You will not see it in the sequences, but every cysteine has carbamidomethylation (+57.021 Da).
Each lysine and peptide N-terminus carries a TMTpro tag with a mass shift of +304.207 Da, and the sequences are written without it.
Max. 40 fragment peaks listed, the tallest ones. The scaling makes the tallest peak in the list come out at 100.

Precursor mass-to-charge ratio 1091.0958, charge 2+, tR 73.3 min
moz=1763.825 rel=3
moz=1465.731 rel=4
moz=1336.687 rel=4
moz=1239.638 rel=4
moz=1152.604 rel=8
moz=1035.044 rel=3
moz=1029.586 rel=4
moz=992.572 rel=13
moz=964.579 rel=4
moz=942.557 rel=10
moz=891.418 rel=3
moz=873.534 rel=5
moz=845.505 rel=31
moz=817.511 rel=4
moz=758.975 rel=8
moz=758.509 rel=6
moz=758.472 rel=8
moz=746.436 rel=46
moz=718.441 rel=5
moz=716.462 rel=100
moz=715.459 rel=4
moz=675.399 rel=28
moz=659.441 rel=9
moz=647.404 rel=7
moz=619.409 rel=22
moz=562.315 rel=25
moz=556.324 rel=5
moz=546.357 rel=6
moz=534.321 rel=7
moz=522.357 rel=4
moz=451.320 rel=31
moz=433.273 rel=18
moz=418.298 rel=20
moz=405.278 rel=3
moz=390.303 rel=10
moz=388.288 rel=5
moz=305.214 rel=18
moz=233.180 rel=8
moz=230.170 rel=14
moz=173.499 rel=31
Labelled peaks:
451.320  y1 +K
522.357  y2 +A
619.409  y3 +P
716.462  y4 +P
942.557  y6 +PE
1029.586  y7 +S
433.273  b1 +Q
562.315  b2 +E
675.399  b3 +L
746.436  b4 +A
845.505  b5 +V
992.572  b6 +F
1152.604  b7 +C
1239.638  b8 +S
1336.687  b9 +P
1465.731  b10 +E
405.278  a1
534.321  a2
647.404  a3
718.441  a4
817.511  a5
964.579  a6
305.214  intact tag
First choice: QELAVFCSPEPPAK 99%
Calculated mass: 2180.1797 Da | Mass error: -1.2 ppm | Bond coverage: 13 of 13 | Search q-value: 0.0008 | Neutral mass: 2180.177 Da | Order not shown by the fragments: none

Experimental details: Sample from Rattus norvegicus. Protein digestion was performed with trypsin. Measured on Orbitrap Fusion (HCD).